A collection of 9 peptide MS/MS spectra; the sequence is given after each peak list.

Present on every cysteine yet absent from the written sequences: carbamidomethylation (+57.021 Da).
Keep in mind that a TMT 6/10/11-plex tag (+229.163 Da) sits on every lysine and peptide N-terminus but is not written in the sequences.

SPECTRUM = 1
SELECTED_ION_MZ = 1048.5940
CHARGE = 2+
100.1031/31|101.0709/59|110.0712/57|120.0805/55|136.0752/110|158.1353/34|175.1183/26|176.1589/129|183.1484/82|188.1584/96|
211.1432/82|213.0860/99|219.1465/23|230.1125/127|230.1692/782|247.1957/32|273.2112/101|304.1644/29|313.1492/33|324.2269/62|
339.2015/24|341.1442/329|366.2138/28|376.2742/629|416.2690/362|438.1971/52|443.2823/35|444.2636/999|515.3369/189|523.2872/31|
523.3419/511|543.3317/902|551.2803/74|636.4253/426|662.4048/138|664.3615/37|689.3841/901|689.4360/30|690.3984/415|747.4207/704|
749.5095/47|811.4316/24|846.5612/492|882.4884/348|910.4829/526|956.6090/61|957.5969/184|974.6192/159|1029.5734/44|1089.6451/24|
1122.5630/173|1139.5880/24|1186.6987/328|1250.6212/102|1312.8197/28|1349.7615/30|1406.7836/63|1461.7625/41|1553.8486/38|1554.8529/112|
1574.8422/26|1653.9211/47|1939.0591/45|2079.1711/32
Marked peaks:
376.2742  y(1)
523.3419  y(2)
636.4253  y(3)
749.5095  y(4)
846.5612  y(5)
974.6192  y(6)
1089.6451  y(7)
1186.6987  y(8)
1349.7615  y(9)
1406.7836  y(10)
1553.8486  y(11)
444.2636  b(2)
543.3317  b(3)
690.3984  b(4)
747.4207  b(5)
910.4829  b(6)
1122.5630  b(8)
1250.6212  b(9)
957.5969  y(6)-NH3
416.2690  a(2)
515.3369  a(3)
662.4048  a(4)
882.4884  a(6)
183.1484  internal PI-CO
211.1432  internal PI
213.0860  internal PD
304.1644  internal VFG
324.2269  internal PIL
339.2015  internal QPI
341.1442  internal PDQ
438.1971  internal PDQP
551.2803  internal PDQPI
664.3615  internal PDQPIL
101.0709  Imm-Q
120.0805  Imm-F
136.0752  Imm-Y
230.1692  intact tag
Possible identities: {"DVVFGYPDQPILFK": "very high, 99%"}

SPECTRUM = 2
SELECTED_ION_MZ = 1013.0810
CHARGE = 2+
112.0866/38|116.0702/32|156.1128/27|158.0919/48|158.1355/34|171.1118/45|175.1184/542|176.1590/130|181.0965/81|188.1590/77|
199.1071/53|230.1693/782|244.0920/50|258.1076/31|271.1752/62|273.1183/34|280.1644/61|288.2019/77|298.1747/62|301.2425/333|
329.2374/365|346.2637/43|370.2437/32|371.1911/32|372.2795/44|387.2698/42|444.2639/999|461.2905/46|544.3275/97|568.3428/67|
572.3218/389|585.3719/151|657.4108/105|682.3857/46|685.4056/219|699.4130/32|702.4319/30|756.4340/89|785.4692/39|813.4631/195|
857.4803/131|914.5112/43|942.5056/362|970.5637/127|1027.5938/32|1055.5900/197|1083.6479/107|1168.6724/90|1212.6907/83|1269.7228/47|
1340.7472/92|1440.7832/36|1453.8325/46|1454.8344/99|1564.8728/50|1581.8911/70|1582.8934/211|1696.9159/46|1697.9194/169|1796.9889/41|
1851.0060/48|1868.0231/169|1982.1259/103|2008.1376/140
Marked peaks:
175.1184  y(1)
288.2019  y(2)
387.2698  y(3)
585.3719  y(5)
699.4130  y(6)
756.4340  y(7)
857.4803  y(8)
970.5637  y(9)
1083.6479  y(10)
1212.6907  y(11)
1340.7472  y(12)
1453.8325  y(13)
1581.8911  y(14)
1696.9159  y(15)
329.2374  b(1)
444.2639  b(2)
572.3218  b(3)
685.4056  b(4)
813.4631  b(5)
942.5056  b(6)
1055.5900  b(7)
1168.6724  b(8)
1269.7228  b(9)
1440.7832  b(11)
158.0919  y(1)-NH3
271.1752  y(2)-NH3
370.2437  y(3)-NH3
568.3428  y(5)-NH3
682.3857  y(6)-NH3
1564.8728  y(14)-NH3
301.2425  a(1)
544.3275  a(3)
657.4108  a(4)
785.4692  a(5)
914.5112  a(6)
1027.5938  a(7)
171.1118  internal PT-CO
181.0965  internal PT-H2O
199.1071  internal PT
244.0920  internal DQ
258.1076  internal QE
273.1183  internal TGN
280.1644  internal PTV-H2O
298.1747  internal PTV
371.1911  internal LQE
112.0866  Imm-R-NH3
230.1693  intact tag
Possible identities: {"VDQLQEIITGNPTVIR": "very high, 99%"}

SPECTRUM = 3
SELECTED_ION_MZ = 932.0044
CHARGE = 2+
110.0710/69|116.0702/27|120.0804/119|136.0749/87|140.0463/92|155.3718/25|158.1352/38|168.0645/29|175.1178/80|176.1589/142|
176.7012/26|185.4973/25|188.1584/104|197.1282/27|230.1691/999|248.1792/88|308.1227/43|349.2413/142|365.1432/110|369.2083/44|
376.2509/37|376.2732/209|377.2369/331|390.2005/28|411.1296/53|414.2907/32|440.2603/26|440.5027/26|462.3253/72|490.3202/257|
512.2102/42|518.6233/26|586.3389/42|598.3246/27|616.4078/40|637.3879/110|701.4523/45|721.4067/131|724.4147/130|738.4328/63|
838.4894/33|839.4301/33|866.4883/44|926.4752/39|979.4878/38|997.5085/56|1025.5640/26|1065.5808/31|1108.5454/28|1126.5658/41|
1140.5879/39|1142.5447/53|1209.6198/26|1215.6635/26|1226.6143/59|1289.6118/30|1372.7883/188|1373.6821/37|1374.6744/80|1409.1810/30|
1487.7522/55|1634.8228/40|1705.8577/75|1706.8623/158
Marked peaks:
376.2732  y(1)
724.4147  y(4)
839.4301  y(5)
926.4752  y(6)
997.5085  y(7)
377.2369  b(1)
490.3202  b(2)
637.3879  b(3)
738.4328  b(4)
866.4883  b(5)
1226.6143  b(9)
1373.6821  b(10)
979.4878  y(7)-H2O
1108.5454  y(8)-NH3
349.2413  a(1)
462.3253  a(2)
120.0804  Imm-F
230.1691  intact tag
Possible identities: {"FIFTQASDSFNK": "very high, 99%"}

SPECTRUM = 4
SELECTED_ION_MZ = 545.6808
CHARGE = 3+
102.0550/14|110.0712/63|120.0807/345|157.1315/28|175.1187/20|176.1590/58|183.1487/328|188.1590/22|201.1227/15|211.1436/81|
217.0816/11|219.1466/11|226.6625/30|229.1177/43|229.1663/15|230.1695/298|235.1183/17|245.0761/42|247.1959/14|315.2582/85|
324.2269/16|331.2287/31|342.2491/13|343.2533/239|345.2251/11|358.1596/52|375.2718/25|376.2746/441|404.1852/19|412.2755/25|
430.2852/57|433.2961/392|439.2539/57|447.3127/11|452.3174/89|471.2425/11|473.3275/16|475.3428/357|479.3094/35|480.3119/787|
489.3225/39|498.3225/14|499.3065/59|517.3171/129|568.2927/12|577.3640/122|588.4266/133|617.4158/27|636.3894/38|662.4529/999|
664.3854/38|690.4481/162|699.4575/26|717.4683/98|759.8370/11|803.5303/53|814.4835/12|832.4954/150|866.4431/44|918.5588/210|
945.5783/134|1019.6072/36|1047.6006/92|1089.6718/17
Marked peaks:
376.2746  y(1)
475.3428  y(2)
588.4266  y(3)
717.4683  y(4)
832.4954  y(5)
945.5783  y(6)
343.2533  b(1)
480.3119  b(2)
577.3640  b(3)
690.4481  b(4)
803.5303  b(5)
918.5588  b(6)
1047.6006  b(7)
699.4575  y(4)-H2O
814.4835  y(5)-H2O
315.2582  a(1)
452.3174  a(2)
662.4529  a(4)
1019.6072  a(7)
183.1487  internal PI-CO
201.1227  internal LD-CO
211.1436  internal PI
217.0816  internal DE-CO
229.1177  internal LD
235.1183  internal HP
245.0761  internal DE
324.2269  internal PIL
358.1596  internal LDE
439.2539  internal PILD
471.2425  internal ILDE
568.2927  internal PILDE
102.0550  Imm-E
110.0712  Imm-H
230.1695  intact tag
Possible identities: {"IHPILDELVK": "very high, 99%"}

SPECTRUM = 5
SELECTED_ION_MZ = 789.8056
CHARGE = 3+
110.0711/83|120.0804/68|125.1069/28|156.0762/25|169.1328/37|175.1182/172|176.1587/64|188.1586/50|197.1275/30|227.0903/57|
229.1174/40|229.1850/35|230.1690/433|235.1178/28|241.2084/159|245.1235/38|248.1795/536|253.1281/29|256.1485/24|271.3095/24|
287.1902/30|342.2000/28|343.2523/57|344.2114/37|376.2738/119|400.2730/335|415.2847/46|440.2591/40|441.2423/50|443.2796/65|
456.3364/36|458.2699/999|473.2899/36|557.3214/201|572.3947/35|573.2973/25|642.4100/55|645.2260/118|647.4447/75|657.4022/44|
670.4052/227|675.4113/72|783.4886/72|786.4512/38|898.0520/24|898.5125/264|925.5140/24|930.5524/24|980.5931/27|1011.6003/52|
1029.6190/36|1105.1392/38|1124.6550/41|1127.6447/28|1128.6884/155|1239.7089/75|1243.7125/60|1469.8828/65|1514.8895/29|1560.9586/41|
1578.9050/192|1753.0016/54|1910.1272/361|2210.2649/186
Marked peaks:
175.1182  y(1)
458.2699  y(4)
573.2973  y(5)
930.5524  y(6)
1029.6190  y(7)
1128.6884  y(8)
1243.7125  y(9)
1469.8828  y(11)
287.1902  b(1)
344.2114  b(2)
443.2796  b(3)
557.3214  b(4)
670.4052  b(5)
783.4886  b(6)
898.5125  b(7)
1011.6003  b(8)
1239.7089  b(10)
898.0520  b(13)^2+
1910.1272  b(14)
245.1235  y(2)-NH3
440.2591  y(4)-H2O
441.2423  y(4)-NH3
415.2847  a(3)
642.4100  a(5)
169.1328  internal PV-CO
197.1275  internal PV
229.1174  internal ID
342.2000  internal IID
473.2899  internal KD
230.1690  intact tag
Possible identities: {"GGVNIIDLLDVVKDPVSR": "very high, 99%"}

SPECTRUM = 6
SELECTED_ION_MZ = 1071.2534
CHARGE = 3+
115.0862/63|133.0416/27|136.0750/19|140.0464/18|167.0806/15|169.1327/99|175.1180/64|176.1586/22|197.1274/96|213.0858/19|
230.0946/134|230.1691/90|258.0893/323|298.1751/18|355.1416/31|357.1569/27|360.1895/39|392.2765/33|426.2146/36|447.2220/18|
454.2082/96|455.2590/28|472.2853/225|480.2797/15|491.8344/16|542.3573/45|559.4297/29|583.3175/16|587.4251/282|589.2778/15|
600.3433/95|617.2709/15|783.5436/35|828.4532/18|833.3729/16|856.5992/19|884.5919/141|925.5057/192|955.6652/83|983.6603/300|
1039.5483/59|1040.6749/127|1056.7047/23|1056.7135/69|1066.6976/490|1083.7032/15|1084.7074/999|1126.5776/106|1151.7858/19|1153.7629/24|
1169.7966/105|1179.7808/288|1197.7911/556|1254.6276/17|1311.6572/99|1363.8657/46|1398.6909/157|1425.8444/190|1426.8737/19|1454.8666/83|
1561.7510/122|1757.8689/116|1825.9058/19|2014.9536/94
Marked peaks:
175.1180  y(1)
472.2853  y(4)
600.3433  y(5)
828.4532  y(7)
925.5057  y(8)
1039.5483  y(9)
1126.5776  y(10)
1254.6276  y(11)
1311.6572  y(12)
1398.6909  y(13)
1561.7510  y(14)
1757.8689  y(16)
2014.9536  y(18)
587.4251  b(1)
783.5436  b(3)
392.2765  b(3)^2+
884.5919  b(4)
983.6603  b(5)
1084.7074  b(6)
1197.7911  b(7)
1454.8666  b(9)
455.2590  y(4)-NH3
583.3175  y(5)-NH3
1066.6976  b(6)-H2O
1179.7808  b(7)-H2O
559.4297  a(1)
856.5992  a(4)
955.6652  a(5)
1056.7135  a(6)
1169.7966  a(7)
1426.8737  a(9)
169.1327  internal PV-CO
197.1274  internal PV
213.0858  internal PD
230.0946  internal PC-CO
258.0893  internal PC
298.1751  internal PVT
355.1416  internal PCP
357.1569  internal CPV
360.1895  internal PVY
447.2220  internal PVYS
454.2082  internal PCPV
617.2709  internal PCPVY
133.0416  Imm-C(cam)
136.0750  Imm-Y
230.1691  intact tag
Possible identities: {"KPVTVTIPCPVYSGQSNPDIQPSLR": "very high, 99%"}

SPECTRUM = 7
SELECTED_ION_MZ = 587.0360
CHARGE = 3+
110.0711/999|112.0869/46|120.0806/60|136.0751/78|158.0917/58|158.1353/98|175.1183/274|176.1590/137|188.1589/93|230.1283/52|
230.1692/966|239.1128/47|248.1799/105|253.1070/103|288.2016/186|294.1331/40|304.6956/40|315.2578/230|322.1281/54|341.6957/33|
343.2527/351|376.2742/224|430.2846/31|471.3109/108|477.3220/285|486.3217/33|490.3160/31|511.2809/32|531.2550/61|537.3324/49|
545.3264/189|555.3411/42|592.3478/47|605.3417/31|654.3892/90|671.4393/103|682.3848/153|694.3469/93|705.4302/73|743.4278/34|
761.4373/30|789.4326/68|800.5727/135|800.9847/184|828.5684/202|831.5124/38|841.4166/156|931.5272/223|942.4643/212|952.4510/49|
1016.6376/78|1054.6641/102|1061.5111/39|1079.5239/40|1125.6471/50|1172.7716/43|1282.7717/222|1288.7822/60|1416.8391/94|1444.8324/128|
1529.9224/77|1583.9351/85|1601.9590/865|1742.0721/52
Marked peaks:
376.2742  y(1)
477.3220  y(2)
592.3478  y(3)
705.4302  y(4)
931.5272  y(6)
1288.7822  y(7)
1416.8391  y(8)
343.2527  b(1)
471.3109  b(2)
828.5684  b(3)
1054.6641  b(5)
1282.7717  b(7)
315.2578  a(1)
800.5727  a(3)
230.1692  intact tag
Possible identities: {"IQKPELDTK": "very high, 99%"}

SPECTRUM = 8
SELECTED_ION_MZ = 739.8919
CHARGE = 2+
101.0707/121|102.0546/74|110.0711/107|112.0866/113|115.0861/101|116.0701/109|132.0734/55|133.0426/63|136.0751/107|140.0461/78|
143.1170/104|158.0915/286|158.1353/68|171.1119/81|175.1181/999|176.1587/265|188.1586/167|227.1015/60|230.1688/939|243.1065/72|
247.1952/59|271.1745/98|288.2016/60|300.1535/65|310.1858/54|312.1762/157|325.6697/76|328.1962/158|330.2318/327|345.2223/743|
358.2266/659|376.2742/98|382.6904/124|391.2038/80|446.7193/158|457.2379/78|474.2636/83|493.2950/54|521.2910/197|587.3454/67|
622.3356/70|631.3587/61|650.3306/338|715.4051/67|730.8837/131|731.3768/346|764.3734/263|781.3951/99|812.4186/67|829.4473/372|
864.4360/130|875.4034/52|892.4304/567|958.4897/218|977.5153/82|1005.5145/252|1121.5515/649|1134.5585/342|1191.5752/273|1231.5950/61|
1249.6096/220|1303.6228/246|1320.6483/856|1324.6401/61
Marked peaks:
175.1181  y(1)
288.2016  y(2)
345.2223  y(3)
474.2636  y(4)
587.3454  y(5)
715.4051  y(6)
829.4473  y(7)
958.4897  y(8)
1121.5515  y(9)
358.2266  b(1)
521.2910  b(2)
650.3306  b(3)
764.3734  b(4)
892.4304  b(5)
1005.5145  b(6)
1134.5585  b(7)
1191.5752  b(8)
158.0915  y(1)-NH3
271.1745  y(2)-NH3
328.1962  y(3)-NH3
457.2379  y(4)-NH3
812.4186  y(7)-NH3
875.4034  b(5)-NH3
330.2318  a(1)
493.2950  a(2)
622.3356  a(3)
864.4360  a(5)
977.5153  a(6)
730.8837  parent-H2O^2+
731.3768  parent-NH3^2+
143.1170  internal GL-CO
171.1119  internal GL
243.1065  internal NQ
300.1535  internal LEG
101.0707  Imm-Q
102.0546  Imm-E
112.0866  Imm-R-NH3
136.0751  Imm-Y
230.1688  intact tag
Possible identities: {"QYENQLEGLR": "very high, 99%"}

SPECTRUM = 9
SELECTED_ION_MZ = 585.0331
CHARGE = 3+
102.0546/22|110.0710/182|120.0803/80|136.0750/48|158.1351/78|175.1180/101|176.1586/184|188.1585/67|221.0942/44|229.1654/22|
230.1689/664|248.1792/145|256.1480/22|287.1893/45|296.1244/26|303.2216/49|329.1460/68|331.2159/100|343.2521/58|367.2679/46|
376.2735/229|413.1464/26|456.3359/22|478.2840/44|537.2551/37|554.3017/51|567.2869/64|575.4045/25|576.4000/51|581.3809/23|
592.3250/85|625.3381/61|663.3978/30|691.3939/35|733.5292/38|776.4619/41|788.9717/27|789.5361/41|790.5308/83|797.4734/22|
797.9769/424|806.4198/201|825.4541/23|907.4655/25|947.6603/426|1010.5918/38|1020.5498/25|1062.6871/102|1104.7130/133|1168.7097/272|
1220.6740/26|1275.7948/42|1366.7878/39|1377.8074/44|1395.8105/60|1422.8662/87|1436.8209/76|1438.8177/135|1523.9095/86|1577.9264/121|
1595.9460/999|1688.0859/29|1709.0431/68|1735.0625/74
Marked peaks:
376.2735  y(1)
733.5292  y(2)
367.2679  y(2)^2+
947.6603  y(4)
1062.6871  y(5)
581.3809  y(6)^2+
1275.7948  y(7)
1422.8662  y(8)
331.2159  b(1)
478.2840  b(2)
592.3250  b(3)
691.3939  b(4)
806.4198  b(5)
907.4655  b(6)
1020.5498  b(7)
1377.8074  b(8)
303.2216  a(1)
663.3978  a(4)
329.1460  internal NVD
120.0803  Imm-F
230.1689  intact tag
Possible identities: {"TFNVDTIKK": "very high, 99%"}

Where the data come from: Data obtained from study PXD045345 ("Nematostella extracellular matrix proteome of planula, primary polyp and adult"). Derived from Nematostella vectensis. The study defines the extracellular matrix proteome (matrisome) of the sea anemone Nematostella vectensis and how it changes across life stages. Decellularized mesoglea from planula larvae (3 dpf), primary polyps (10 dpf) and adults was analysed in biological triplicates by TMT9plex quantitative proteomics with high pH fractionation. The enzyme used for digestion was trypsin. MS instrument: Q Exactive.